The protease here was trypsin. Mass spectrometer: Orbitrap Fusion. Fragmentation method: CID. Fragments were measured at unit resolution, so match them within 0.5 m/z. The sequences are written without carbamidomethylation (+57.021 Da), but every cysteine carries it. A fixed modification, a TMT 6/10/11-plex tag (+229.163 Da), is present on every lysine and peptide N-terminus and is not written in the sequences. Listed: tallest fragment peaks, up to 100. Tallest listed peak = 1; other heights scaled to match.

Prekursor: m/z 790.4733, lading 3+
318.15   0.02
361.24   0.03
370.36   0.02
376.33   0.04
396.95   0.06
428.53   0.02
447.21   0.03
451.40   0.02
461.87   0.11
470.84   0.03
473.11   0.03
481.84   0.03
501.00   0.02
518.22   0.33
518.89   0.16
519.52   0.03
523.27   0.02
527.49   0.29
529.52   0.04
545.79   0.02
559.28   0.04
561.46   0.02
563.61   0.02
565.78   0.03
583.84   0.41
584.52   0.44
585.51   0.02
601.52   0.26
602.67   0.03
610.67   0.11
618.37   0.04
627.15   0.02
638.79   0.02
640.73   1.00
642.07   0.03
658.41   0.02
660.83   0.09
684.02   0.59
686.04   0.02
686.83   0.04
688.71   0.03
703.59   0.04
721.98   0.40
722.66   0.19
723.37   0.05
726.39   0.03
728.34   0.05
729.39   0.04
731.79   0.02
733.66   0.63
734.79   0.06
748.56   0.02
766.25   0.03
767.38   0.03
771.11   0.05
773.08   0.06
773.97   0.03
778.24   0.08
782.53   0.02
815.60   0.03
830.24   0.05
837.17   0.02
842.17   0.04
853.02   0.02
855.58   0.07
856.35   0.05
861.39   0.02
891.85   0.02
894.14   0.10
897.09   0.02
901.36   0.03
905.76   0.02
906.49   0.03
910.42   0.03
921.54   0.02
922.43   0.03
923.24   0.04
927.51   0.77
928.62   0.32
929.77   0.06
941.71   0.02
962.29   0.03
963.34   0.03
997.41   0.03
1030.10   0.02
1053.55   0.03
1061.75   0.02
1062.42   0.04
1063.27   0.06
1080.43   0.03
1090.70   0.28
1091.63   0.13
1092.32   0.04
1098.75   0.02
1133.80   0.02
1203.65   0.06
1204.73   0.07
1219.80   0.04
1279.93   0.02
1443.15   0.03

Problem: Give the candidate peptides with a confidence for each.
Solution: VSPNVITILLYPGITGDLVR
Confidence: 0.99
Next best: none close

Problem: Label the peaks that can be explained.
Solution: 559.28 (y5) | 927.51 (y9) | 1090.70 (y10) | 1203.65 (y11) | 726.39 (b5) | 1053.55 (b8) | 527.49 (b8(2+)) | 583.84 (b9(2+)) | 1279.93 (b10) | 640.73 (b10(2+)) | 721.98 (b11(2+)) | 928.62 (y9+i) | 1091.63 (y10+i)